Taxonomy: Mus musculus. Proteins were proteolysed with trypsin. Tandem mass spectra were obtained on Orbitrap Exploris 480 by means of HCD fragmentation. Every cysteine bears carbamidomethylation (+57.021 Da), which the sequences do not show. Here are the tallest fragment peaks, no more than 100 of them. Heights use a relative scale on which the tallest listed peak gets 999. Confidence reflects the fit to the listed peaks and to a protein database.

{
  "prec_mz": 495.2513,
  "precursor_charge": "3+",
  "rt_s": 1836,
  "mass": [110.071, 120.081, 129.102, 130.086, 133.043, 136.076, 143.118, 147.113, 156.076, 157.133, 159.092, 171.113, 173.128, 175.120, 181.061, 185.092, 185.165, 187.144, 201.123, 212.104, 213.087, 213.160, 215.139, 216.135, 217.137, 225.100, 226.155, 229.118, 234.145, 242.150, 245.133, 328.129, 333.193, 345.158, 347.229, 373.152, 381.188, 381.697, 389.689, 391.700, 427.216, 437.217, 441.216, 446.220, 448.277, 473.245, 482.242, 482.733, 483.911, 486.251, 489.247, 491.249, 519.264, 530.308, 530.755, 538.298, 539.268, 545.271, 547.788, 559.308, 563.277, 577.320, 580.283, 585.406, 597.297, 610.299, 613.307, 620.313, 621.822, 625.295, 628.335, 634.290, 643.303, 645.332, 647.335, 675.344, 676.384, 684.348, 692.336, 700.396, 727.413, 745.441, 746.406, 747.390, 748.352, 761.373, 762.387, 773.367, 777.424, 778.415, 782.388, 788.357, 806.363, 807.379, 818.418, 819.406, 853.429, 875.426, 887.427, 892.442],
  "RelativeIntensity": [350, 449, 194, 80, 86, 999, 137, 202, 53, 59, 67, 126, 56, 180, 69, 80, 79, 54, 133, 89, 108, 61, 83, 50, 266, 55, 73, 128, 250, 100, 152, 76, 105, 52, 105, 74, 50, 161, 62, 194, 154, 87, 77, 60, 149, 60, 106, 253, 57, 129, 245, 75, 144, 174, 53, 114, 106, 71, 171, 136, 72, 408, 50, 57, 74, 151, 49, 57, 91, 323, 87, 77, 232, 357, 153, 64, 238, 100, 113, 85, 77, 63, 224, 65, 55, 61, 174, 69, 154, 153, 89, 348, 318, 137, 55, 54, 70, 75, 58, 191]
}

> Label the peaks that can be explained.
{"110.071": "H immonium", "120.081": "F immonium", "175.120": "y1+", "225.100": "b2-H2O+", "373.152": "b3-NH3+", "391.700": "y7++", "427.216": "y8++", "482.733": "y9-NH3++", "489.247": "p-H2O+++", "491.249": "y9++", "530.308": "y5+", "539.268": "y10-NH3++", "547.788": "y10++", "613.307": "b5-H2O+", "645.332": "y6+", "684.348": "b6-H2O+", "782.388": "y7+", "853.429": "y8+"}

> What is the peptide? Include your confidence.
QNFLQAHN(+0.98)GQGLR
Match confidence: 0.99
Close rivals: none close

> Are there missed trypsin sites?
Missed sites: 0.

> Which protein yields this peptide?
Tyrosine-protein phosphatase non-receptor type 23 (Ptpn23, Q6PB44), residues 1659 to 1671.

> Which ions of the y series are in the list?
y1, y5, y6, y7, y8, y9 and y10.

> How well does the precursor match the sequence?
Using the theoretical m/z of 495.2515, one obtains an error of -0.5 ppm.